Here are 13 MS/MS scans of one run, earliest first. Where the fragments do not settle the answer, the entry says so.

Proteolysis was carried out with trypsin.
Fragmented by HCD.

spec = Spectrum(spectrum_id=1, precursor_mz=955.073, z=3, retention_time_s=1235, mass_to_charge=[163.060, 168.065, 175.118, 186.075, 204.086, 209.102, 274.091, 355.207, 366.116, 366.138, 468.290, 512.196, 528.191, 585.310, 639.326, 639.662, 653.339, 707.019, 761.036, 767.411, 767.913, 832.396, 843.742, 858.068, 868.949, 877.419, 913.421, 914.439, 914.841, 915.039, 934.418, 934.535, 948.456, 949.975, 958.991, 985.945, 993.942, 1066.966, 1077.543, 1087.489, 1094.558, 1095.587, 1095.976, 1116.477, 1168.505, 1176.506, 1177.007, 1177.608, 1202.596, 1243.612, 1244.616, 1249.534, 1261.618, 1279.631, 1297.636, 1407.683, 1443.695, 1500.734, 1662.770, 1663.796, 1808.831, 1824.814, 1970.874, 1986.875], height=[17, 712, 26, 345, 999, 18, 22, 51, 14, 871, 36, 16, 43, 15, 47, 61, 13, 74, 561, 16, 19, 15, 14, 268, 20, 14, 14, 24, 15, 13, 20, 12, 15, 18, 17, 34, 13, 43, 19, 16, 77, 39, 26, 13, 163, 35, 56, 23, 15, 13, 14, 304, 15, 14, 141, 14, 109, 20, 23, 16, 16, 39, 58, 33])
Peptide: N[Glycan:HexNAc4Hex5Fuc1]YSYVIHAK (very likely, 90%)
Bond coverage: 4 of 8
Identified fragments:
m/z 168.07: oxonium HexNAc-2H2O
m/z 186.08: oxonium HexNAc-H2O
m/z 204.09: oxonium HexNAc
m/z 209.10: internal HA
m/z 355.21: y3
m/z 366.14: oxonium HexHexNAc
m/z 468.29: y4
m/z 512.20: oxonium HexHexNAcFuc
m/z 528.19: oxonium Hex2HexNAc
m/z 877.42: b7
m/z 948.46: b8
m/z 993.94: Y5^2
m/z 1094.56: Y0
m/z 1297.64: Y1
m/z 1443.70: Y1+Fuc
m/z 1500.73: Y2
m/z 1662.77: Y3
m/z 1824.81: Y4
m/z 1986.88: Y5

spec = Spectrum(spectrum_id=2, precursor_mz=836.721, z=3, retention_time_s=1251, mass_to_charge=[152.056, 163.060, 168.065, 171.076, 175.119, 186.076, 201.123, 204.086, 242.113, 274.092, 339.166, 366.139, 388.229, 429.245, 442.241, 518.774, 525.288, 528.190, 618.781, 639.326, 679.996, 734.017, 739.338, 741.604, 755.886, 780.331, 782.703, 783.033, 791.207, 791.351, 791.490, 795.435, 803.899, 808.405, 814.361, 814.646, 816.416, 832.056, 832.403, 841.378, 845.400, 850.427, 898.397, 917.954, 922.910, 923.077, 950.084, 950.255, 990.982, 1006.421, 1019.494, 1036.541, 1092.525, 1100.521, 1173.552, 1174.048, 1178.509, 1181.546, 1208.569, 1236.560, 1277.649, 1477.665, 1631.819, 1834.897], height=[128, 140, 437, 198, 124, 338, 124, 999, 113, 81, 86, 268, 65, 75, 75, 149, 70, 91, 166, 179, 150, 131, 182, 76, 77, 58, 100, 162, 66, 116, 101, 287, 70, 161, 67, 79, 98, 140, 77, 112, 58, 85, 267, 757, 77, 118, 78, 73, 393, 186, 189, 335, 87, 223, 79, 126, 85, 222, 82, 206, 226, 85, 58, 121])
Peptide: DLGPTLANSTHHNVR with an N-glycan of about 876 Da, composition not settled (very likely, 90%)
Identified fragments:
m/z 168.07: oxonium HexNAc-2H2O
m/z 175.12: y1
m/z 186.08: oxonium HexNAc-H2O
m/z 201.12: a2
m/z 204.09: oxonium HexNAc
m/z 366.14: oxonium HexHexNAc
m/z 388.23: y3
m/z 525.29: y4
m/z 528.19: oxonium Hex2HexNAc
m/z 680.00: Y2^3
m/z 734.02: Y3^3
m/z 816.42: Y0^2
m/z 832.40: y7-H2O
m/z 850.43: y7
m/z 917.95: Y1^2
m/z 990.98: Y1+Fuc^2
m/z 1019.49: Y2^2
m/z 1092.53: Y2+Fuc^2
m/z 1100.52: Y3^2
m/z 1181.55: Y4^2
m/z 1631.82: Y0
m/z 1834.90: Y1

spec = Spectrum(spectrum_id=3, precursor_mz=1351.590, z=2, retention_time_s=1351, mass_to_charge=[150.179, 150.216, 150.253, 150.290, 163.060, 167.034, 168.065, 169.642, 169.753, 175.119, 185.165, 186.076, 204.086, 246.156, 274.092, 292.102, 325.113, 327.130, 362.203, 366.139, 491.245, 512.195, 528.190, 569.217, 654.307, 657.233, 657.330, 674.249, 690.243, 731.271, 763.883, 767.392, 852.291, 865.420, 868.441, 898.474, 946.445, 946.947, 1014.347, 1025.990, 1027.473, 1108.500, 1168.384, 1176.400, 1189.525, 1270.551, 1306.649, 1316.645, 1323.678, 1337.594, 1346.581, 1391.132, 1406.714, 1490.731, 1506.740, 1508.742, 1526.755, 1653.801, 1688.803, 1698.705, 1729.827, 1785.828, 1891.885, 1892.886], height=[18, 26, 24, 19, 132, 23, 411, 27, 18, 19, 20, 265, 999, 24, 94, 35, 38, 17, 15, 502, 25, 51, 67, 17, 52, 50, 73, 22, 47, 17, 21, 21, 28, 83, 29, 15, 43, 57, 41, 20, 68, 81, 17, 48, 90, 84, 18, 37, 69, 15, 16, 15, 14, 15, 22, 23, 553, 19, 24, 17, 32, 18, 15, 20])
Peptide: IVNETLYENTK, glycosylated (about 1378 Da of glycan, composition uncertain) (very likely, 90%)
Identified fragments:
m/z 168.07: oxonium HexNAc-2H2O
m/z 185.17: a2
m/z 186.08: oxonium HexNAc-H2O
m/z 204.09: oxonium HexNAc
m/z 362.20: y3
m/z 366.14: oxonium HexHexNAc
m/z 491.25: y4
m/z 528.19: oxonium Hex2HexNAc
m/z 654.31: y5
m/z 763.88: Y1^2
m/z 767.39: y6
m/z 865.42: Y2^2
m/z 868.44: y7
m/z 946.45: Y3^2
m/z 946.95: Y3^2+i
m/z 1027.47: Y4^2
m/z 1108.50: Y5^2
m/z 1323.68: Y0
m/z 1526.76: Y1
m/z 1729.83: Y2
m/z 1891.89: Y3
m/z 1892.89: Y3+i

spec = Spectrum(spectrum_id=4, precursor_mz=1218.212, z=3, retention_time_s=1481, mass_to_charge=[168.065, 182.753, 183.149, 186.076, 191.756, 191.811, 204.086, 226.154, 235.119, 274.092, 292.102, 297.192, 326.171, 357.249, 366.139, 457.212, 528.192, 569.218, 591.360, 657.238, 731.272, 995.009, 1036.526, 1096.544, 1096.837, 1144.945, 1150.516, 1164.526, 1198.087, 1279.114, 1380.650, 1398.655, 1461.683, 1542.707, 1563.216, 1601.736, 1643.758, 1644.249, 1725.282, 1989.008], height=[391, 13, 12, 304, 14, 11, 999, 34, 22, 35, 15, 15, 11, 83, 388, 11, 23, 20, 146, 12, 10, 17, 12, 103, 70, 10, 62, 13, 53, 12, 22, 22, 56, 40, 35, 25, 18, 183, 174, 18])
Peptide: unassigned

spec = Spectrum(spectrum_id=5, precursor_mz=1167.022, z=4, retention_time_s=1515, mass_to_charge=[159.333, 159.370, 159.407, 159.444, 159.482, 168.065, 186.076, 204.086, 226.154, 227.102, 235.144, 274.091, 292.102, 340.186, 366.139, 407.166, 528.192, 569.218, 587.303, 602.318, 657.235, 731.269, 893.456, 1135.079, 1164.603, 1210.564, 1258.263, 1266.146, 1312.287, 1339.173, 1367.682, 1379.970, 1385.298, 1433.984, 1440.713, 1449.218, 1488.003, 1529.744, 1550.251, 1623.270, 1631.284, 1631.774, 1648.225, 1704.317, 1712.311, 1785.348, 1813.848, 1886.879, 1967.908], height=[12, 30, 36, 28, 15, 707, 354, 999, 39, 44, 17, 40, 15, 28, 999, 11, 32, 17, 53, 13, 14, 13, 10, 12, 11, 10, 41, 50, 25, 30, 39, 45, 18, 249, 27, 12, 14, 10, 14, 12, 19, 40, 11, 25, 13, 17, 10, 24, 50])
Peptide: none found

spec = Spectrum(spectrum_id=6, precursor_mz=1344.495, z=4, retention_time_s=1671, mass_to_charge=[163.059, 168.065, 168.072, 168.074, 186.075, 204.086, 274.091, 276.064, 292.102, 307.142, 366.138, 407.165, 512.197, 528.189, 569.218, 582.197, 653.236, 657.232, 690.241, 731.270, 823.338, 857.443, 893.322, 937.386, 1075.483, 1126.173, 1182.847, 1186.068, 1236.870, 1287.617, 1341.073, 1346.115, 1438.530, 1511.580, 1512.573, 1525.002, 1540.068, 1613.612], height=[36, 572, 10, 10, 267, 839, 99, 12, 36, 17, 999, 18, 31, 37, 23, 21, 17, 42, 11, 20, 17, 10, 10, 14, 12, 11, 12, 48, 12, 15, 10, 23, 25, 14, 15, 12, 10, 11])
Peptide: C[Carbamidomethyl]DYYGC[Carbamidomethyl]NQTADDC[Carbamidomethyl]LNGLAC[Carbamidomethyl]DC[Carbamidomethyl]K, glycosylated (about 2702 Da of glycan, composition uncertain) (very likely, 90%)
Identified fragments:
m/z 168.07: oxonium HexNAc-2H2O
m/z 186.08: oxonium HexNAc-H2O
m/z 204.09: oxonium HexNAc
m/z 276.06: b2
m/z 307.14: y2
m/z 366.14: oxonium HexHexNAc
m/z 512.20: oxonium HexHexNAcFuc
m/z 528.19: oxonium Hex2HexNAc
m/z 582.20: y4
m/z 653.24: y5
m/z 823.34: y7
m/z 937.39: y8
m/z 1438.53: Y1^2
m/z 1511.58: y13
m/z 1512.57: y13+i
m/z 1540.07: Y2^2

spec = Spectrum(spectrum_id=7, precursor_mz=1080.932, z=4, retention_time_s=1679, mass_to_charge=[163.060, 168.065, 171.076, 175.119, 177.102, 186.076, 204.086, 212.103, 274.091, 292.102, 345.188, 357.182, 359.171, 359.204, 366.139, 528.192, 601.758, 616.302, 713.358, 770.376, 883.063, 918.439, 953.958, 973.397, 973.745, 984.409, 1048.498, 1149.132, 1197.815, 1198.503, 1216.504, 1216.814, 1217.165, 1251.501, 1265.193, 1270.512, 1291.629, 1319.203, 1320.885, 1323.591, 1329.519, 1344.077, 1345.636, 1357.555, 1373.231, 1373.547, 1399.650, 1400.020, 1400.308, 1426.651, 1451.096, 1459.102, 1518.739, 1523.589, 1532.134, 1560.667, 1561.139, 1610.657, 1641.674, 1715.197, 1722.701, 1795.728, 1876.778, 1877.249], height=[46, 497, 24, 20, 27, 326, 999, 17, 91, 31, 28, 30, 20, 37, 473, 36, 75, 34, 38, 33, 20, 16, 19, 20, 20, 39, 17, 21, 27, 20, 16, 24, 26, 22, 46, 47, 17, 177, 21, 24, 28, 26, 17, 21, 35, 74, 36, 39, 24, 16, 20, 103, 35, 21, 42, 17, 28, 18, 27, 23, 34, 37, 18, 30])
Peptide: C[Carbamidomethyl]APNFWNLTSGHGC[Carbamidomethyl]QPC[Carbamidomethyl]AC[Carbamidomethyl]HPSR with an N-glycan of about 1607 Da, composition not settled (very likely, 90%)
Identified fragments:
m/z 168.07: oxonium HexNAc-2H2O
m/z 175.12: y1
m/z 186.08: oxonium HexNAc-H2O
m/z 204.09: oxonium HexNAc
m/z 212.10: internal PN
m/z 359.17: internal PNF
m/z 359.20: y3
m/z 366.14: oxonium HexHexNAc
m/z 528.19: oxonium Hex2HexNAc
m/z 984.41: y8
m/z 1270.51: b22^2
m/z 1329.52: y11
m/z 1357.56: Y0^2
m/z 1459.10: Y1^2
m/z 1523.59: y13
m/z 1532.13: Y1+Fuc^2
m/z 1560.67: Y2^2
m/z 1610.66: y14
m/z 1641.67: Y3^2
m/z 1722.70: Y4^2

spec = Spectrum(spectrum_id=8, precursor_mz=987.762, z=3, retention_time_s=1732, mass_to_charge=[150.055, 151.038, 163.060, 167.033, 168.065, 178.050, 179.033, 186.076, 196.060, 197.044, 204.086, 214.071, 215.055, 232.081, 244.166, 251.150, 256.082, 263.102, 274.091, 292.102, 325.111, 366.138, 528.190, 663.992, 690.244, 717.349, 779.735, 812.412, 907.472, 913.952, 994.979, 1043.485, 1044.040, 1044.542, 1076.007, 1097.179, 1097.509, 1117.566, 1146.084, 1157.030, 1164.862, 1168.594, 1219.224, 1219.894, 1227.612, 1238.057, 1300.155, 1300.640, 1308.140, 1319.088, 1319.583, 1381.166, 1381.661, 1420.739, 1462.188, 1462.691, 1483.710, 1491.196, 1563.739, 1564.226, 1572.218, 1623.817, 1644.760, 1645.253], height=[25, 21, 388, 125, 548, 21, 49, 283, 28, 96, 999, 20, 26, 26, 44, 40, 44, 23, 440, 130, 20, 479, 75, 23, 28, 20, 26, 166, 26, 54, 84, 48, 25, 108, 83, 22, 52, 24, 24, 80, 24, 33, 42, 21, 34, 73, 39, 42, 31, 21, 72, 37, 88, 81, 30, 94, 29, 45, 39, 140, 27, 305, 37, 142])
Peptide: no confident match

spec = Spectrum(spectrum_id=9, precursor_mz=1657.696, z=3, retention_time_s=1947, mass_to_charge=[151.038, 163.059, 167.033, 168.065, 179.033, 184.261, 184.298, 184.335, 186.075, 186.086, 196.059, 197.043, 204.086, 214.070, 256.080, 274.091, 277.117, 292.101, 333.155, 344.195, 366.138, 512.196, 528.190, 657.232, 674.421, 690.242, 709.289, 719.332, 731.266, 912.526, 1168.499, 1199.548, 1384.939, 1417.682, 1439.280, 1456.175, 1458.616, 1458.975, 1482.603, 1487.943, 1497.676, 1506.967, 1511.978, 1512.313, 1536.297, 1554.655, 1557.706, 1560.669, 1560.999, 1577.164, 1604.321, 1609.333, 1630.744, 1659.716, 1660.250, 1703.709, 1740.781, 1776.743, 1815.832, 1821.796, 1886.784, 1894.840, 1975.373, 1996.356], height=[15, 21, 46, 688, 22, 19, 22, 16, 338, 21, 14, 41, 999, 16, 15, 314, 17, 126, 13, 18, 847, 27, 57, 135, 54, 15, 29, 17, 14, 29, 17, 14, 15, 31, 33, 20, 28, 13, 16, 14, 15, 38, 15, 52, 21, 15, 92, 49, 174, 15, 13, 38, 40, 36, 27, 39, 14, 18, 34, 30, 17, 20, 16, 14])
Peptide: GQFESVAPSQN[Glycan:HexNAc4Hex5Fuc1NeuAc1]FSDSSESDTHPFVIAK (very likely, 90%)
Bond coverage: 6 of 26
Identified fragments:
m/z 168.07: oxonium HexNAc-2H2O
m/z 186.08: oxonium HexNAc-H2O
m/z 186.09: b2
m/z 204.09: oxonium HexNAc
m/z 274.09: oxonium NeuAc-H2O
m/z 277.12: internal FE
m/z 292.10: oxonium NeuAc
m/z 333.16: b3
m/z 344.20: internal PFV
m/z 366.14: oxonium HexHexNAc
m/z 512.20: oxonium HexHexNAcFuc
m/z 528.19: oxonium Hex2HexNAc
m/z 657.23: oxonium HexHexNAcNeuAc
m/z 674.42: y6
m/z 719.33: b7
m/z 912.53: y8
m/z 1417.68: y13
m/z 1456.18: Y0^2
m/z 1557.71: Y1^2
m/z 1630.74: Y1+Fuc^2

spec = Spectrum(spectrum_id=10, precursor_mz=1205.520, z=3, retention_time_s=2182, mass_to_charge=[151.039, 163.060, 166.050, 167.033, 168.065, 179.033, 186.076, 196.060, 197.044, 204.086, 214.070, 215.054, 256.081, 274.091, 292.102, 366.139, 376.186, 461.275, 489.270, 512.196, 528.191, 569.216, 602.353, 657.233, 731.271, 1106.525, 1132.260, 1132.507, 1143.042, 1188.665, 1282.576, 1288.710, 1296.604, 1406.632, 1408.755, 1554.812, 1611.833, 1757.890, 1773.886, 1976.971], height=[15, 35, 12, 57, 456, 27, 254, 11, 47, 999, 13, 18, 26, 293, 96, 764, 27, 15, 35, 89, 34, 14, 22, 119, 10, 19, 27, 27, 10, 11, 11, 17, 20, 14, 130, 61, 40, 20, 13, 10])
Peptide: LDFIILNETK, glycosylated (about 2409 Da of glycan, composition uncertain) (very likely, 90%)
Identified fragments:
m/z 168.07: oxonium HexNAc-2H2O
m/z 186.08: oxonium HexNAc-H2O
m/z 204.09: oxonium HexNAc
m/z 274.09: oxonium NeuAc-H2O
m/z 292.10: oxonium NeuAc
m/z 366.14: oxonium HexHexNAc
m/z 376.19: b3
m/z 461.28: a4
m/z 489.27: b4
m/z 512.20: oxonium HexHexNAcFuc
m/z 528.19: oxonium Hex2HexNAc
m/z 602.35: b5
m/z 657.23: oxonium HexHexNAcNeuAc
m/z 1408.76: Y1
m/z 1554.81: Y1+Fuc
m/z 1611.83: Y2
m/z 1757.89: Y2+Fuc
m/z 1773.89: Y3

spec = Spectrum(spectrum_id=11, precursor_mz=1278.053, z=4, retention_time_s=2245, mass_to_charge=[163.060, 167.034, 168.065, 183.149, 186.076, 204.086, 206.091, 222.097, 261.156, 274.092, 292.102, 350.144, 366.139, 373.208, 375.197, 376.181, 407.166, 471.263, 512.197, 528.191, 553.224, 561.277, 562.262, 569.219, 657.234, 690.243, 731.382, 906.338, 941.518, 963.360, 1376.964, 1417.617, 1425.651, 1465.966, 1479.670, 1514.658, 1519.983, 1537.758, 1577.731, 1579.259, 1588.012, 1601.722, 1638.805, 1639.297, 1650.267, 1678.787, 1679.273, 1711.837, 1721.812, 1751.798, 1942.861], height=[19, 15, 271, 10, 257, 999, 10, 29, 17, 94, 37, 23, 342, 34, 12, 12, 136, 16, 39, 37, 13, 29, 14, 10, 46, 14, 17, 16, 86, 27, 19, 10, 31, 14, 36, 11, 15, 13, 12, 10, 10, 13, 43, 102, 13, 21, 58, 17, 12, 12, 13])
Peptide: M[Oxidation]HYDQSQPPYYNVTAMNVPIAVWNGGK plus an N-glycan near 2013 Da; its composition is open (very likely, 90%)
Identified fragments:
m/z 168.07: oxonium HexNAc-2H2O
m/z 186.08: oxonium HexNAc-H2O
m/z 204.09: oxonium HexNAc
m/z 261.16: y3
m/z 366.14: oxonium HexHexNAc
m/z 375.20: y4
m/z 471.26: y9^2
m/z 512.20: oxonium HexHexNAcFuc
m/z 528.19: oxonium Hex2HexNAc
m/z 561.28: y5
m/z 731.38: y7
m/z 906.34: b7
m/z 941.52: y9
m/z 1650.27: Y1^2
m/z 1751.80: Y2^2

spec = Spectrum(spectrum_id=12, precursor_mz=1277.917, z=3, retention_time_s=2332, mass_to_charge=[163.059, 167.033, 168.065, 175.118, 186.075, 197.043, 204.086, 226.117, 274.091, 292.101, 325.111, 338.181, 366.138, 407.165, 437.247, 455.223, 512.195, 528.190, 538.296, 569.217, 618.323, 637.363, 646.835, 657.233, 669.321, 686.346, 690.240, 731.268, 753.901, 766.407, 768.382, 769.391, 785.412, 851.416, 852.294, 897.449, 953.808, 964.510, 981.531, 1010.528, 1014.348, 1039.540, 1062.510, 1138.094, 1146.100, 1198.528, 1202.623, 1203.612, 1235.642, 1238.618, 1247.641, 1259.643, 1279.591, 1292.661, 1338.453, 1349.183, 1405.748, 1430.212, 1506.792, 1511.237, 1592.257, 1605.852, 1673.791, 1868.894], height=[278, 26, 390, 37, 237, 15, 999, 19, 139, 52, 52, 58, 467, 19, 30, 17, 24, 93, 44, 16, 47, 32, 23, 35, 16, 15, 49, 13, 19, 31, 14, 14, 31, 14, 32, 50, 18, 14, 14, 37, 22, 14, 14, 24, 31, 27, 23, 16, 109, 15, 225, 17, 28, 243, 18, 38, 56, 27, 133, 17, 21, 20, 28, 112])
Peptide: VSVNTANVTLGPQLMEVTVYR plus an N-glycan near 1541 Da; its composition is open (very likely, 90%)
Identified fragments:
m/z 168.07: oxonium HexNAc-2H2O
m/z 175.12: y1
m/z 186.08: oxonium HexNAc-H2O
m/z 204.09: oxonium HexNAc
m/z 226.12: internal PQ
m/z 338.18: y2
m/z 366.14: oxonium HexHexNAc
m/z 437.25: y3
m/z 528.19: oxonium Hex2HexNAc
m/z 538.30: y4
m/z 618.32: y10^2
m/z 637.36: y5
m/z 646.84: y11^2
m/z 669.32: b7-NH3
m/z 686.35: b7
m/z 753.90: y13^2
m/z 766.41: y6
m/z 768.38: b8-NH3
m/z 785.41: b8
m/z 897.45: y7
m/z 953.81: Y3^3
m/z 981.53: b10-H2O
m/z 1010.53: y8
m/z 1039.54: b11-NH3
m/z 1146.10: Y0^2
m/z 1235.64: y10
m/z 1247.64: Y1^2
m/z 1292.66: y11
m/z 1349.18: Y2^2
m/z 1405.75: y12
m/z 1430.21: Y3^2
m/z 1506.79: y13
m/z 1511.24: Y4^2
m/z 1592.26: Y5^2
m/z 1605.85: y14

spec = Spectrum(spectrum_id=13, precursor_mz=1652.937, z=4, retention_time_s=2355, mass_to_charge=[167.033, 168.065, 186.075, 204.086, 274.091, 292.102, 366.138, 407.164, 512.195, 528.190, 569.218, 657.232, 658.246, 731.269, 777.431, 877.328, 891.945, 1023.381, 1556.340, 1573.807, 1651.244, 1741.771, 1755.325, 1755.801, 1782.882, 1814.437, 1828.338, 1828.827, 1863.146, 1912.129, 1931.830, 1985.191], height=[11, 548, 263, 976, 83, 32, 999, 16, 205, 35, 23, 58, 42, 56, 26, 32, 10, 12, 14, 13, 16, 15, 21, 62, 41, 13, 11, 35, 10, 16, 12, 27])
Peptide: unidentified